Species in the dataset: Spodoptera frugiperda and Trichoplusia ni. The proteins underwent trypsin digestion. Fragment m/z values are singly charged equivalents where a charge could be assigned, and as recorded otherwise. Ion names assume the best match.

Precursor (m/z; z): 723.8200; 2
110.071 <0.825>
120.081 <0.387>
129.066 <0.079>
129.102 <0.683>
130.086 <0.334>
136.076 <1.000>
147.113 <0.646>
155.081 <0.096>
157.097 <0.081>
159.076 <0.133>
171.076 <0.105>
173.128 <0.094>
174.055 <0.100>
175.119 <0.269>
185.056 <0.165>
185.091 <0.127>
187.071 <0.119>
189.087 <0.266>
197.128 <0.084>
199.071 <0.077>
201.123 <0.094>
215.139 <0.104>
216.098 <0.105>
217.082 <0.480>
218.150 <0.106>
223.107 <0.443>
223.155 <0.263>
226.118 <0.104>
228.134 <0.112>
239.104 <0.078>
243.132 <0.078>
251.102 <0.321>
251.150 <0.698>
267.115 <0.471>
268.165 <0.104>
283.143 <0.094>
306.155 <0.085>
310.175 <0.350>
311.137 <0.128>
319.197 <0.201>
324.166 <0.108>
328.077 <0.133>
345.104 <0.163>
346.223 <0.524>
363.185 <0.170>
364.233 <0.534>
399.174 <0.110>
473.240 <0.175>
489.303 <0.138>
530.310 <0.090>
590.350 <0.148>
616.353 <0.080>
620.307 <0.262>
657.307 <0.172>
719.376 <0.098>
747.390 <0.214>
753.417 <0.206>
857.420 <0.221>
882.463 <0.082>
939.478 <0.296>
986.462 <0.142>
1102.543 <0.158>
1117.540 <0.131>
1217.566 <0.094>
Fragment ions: y1 (147.113); y2 (218.150); y3 (319.197); y5 (489.303); y6 (590.350); y7 (753.417); y8 (882.463); y9 (939.478); y10 (1102.543); y11 (1217.566); b3 (345.104); y1-H2O (129.102); y1-NH3 (130.086); y2-NH3 (201.123); y12-H2O²⁺ (657.307); b3-NH3 (328.077); Imm-Y (136.076)
ID: DNDYGEYTGLTAK
Conf.: 99%
Mods: none
Molecular formula: C62H91N15O25
Calculated mass: 1445.6311 Da
Cleavages seen: 10 of 12
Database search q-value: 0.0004
Protein: RNA-binding protein 28 (LOC113500134, A0A7E5W7H9)
Position in protein: 709-721
Species: Trichoplusia ni
Residues the ladder does not order: D1-N2, G9-L10